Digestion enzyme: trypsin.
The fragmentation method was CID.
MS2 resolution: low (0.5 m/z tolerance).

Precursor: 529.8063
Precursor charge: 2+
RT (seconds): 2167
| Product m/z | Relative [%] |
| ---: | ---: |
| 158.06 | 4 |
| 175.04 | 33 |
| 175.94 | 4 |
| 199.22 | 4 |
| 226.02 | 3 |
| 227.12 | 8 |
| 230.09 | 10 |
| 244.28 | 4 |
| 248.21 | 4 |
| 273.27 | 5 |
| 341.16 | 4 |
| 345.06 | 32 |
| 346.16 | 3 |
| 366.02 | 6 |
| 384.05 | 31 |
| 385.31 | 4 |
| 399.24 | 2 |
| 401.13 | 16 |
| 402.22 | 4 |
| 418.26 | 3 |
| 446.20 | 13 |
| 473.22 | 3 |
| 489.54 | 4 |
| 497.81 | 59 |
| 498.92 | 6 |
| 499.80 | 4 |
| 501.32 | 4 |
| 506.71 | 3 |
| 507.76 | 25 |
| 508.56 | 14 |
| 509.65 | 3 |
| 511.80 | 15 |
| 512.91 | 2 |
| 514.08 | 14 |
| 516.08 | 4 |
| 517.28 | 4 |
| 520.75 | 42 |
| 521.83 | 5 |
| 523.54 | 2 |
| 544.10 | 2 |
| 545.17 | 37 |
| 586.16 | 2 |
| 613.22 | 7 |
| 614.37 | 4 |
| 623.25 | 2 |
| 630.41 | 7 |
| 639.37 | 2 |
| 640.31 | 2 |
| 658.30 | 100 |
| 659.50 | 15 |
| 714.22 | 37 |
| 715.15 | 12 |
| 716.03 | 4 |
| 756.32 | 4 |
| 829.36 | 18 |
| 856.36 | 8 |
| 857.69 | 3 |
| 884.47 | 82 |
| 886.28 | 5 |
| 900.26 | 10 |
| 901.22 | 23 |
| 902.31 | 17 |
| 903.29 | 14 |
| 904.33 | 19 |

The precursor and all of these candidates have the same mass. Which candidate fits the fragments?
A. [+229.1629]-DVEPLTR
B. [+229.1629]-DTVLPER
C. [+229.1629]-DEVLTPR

Answer: B
The b and y ions that match come to 4 for A, 10 for B and 4 for C.

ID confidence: 0.90
Peak annotations: y1 at 175.04; y3 at 401.13; y4 at 514.08; y5 at 613.22; y6 at 714.22; b1 at 345.06; b2 at 446.20; b3 at 545.17; b4 at 658.30; b6 at 884.47; y1-NH3 at 158.06; y3-NH3 at 384.05; a2 at 418.26; a6 at 856.36; prec-H2O 2+ at 520.75; y3 isotope at 402.22; y5 isotope at 614.37; y6 isotope at 715.15